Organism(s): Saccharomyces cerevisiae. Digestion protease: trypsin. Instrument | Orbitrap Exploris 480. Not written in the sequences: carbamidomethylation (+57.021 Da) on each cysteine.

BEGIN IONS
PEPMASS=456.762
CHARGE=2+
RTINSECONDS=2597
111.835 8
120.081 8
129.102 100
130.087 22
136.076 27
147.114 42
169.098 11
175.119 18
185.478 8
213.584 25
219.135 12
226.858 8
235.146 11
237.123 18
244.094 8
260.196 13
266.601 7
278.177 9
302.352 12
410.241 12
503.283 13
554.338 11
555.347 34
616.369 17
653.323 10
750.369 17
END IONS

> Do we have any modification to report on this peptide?
Yes, it bears cyclisation to pyroglutamate on the N-terminus.

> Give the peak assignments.
147.11: y1 | 260.20: y2 | 503.28: y4 | 616.37: y5 | 410.24: b4 | 653.32: b6 | 129.10: y1-H2O | 130.09: y1-NH3

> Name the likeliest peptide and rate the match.
* (pyro)-QGKLENLK 0.99

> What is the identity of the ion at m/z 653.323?
m/z 653.323 is labelled b6, which refers to the first 6 residues (QGKLEN), charge 1+.